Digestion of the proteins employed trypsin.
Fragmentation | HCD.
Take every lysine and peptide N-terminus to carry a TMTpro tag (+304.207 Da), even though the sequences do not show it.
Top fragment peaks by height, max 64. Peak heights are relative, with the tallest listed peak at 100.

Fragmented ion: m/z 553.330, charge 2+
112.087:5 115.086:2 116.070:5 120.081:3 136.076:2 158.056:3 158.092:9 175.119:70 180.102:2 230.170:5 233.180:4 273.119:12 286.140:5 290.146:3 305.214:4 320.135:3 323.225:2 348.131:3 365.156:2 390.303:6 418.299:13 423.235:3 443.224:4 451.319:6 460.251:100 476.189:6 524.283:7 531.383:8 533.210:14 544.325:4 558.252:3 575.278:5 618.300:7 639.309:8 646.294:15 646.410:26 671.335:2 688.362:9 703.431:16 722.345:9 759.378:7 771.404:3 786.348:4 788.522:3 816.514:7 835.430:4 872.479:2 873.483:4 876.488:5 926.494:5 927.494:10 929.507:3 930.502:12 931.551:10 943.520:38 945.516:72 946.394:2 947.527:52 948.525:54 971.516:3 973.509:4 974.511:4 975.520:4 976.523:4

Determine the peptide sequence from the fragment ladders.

Precursor m/z = 553.330, charge = 2+, neutral mass = 1104.645 Da.

y series, read from the C-terminus, starting from water plus a proton (19.018):
y1 175.119: +156.101 = R
y2 290.146: +115.027 = D
y4 460.251: +170.105 = a gap that could be A + V, or G + L/I
y5 575.278: +115.027 = D
y6 688.362: +113.084 = L/I
The last y ion falls 417.29 short of MH+, which corresponds to L/I with the terminal +304.21

b ions: N-terminus first, starting mass one proton (1.007):
b1 418.299: +417.292 = L/I with the terminal +304.21
b2 531.383: +113.084 = L/I
b3 646.410: +115.027 = D
b4 703.431: +57.021 = G
b5 816.514: +113.083 = L/I
Going from the last b ion to the whole peptide (MH+ minus water): 271.13 = a gap that could be D + R

The matched sequence, ILDGLDR, has a theoretical mass of 1104.646 Da. These steps cannot tell L from I.

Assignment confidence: 99%
Explained peaks:
- imm R-NH3, 112.087
- y1-NH3, 158.092
- y1, 175.119
- y2-NH3, 273.119
- int LDG, 286.140
- y2, 290.146
- tag ion, 305.214
- a1, 390.303
- b1, 418.299
- y4-NH3, 443.224
- y4, 460.251
- b2, 531.383
- prec-H2O(2+), 544.325
- y5-NH3, 558.252
- y5, 575.278
- b3, 646.410
- y6-NH3, 671.335
- y6, 688.362
- b4, 703.431
- a5, 788.522
- b5, 816.514